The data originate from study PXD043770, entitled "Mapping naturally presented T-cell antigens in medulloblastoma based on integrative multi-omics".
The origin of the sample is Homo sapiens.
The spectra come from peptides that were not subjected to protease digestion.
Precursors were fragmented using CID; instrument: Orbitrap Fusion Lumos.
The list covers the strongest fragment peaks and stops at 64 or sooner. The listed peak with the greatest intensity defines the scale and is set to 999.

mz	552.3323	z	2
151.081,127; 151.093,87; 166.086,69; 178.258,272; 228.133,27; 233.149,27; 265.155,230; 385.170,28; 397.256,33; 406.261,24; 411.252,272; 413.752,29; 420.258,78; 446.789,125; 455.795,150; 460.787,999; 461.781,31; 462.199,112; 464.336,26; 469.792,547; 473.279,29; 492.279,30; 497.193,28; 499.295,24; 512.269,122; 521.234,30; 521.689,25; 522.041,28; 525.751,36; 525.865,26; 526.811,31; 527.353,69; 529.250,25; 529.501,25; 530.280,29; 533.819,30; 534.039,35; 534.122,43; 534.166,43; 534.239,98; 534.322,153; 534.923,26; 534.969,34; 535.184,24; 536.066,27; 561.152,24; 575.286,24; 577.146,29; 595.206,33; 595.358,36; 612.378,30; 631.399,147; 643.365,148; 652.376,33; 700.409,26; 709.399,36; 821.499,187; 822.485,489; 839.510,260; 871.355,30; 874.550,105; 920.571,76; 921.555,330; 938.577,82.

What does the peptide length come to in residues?
The peptide is 10 residues long.

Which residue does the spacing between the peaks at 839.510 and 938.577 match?
Subtraction gives 99.067, which matches the residue mass of valine (V) (99.068).

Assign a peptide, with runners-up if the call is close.
QTLRIGGLVF (confidence 99%)

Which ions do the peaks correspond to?
460.79 -> b9-18^2; 469.79 -> b9^2; 822.49 -> b8-17; 921.56 -> b9-17; 411.25 -> b8-18^2; 839.51 -> b8; 265.16 -> y2; 821.50 -> b8-18; 874.55 -> y8; 938.58 -> b9; 420.26 -> b8^2; 920.57 -> b9-18; 166.09 -> y1; 595.36 -> b5-17; 709.40 -> b7-17; 652.38 -> b6-17; 612.38 -> b5; 492.28 -> y5; 228.13 -> int IGG; 499.30 -> b4

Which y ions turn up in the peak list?
y1, y2, y5 and y8.

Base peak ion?
The ion observed at m/z 460.787 is b9-18^2. It represents the first 9 residues (QTLRIGGLV), charge 2+ after loss of water.

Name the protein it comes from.
FXYD domain-containing ion transport regulator 6 (FXYD6, Q9H0Q3), residues 35 to 44; it is shared, with other genes numbering 1.